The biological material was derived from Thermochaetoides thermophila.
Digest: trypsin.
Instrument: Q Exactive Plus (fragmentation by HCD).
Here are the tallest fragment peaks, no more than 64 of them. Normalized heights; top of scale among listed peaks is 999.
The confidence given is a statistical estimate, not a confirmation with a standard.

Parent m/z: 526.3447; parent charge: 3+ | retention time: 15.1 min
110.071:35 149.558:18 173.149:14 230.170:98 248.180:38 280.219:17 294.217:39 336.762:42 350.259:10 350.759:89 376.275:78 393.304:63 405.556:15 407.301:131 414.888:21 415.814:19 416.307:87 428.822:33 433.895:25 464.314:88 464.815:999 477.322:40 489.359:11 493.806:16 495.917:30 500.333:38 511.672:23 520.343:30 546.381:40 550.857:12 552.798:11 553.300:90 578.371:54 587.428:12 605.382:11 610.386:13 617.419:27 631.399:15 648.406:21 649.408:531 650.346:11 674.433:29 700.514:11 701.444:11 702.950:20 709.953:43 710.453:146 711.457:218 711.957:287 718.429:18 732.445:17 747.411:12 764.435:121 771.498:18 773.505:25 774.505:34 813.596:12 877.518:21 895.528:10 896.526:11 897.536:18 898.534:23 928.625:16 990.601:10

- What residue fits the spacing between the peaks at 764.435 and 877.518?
  The distance between the peaks is 113.083, which fits the residue mass of leucine or isoleucine (L/I), 113.084.

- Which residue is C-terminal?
  Lysine, written K.

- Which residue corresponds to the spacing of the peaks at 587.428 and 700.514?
  The gap comes to 113.086. The residue that fits is leucine or isoleucine (L/I), residue mass 113.084.

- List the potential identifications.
  1. [TMT6plex]-K[TMT6plex]LIN[Deamidated]ATTK[TMT6plex], probability 99%

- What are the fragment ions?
  230.170,tag ion
294.217,b1++
350.759,b2++
376.275,y1
407.301,b3++
464.815,b4++
477.322,y2
500.333,b5++
520.343,p-H2O+++
550.857,b6++
578.371,y3
587.428,b1
631.399,y4-H2O
649.408,y4
700.514,b2
747.411,y5-NH3
764.435,y5
813.596,b3
877.518,y6
928.625,b4
990.601,y7

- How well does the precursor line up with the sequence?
  Against the calculated m/z of 526.3462, the error is -2.9 ppm.

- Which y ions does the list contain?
  y1, y2, y3, y4, y5, y6 and y7.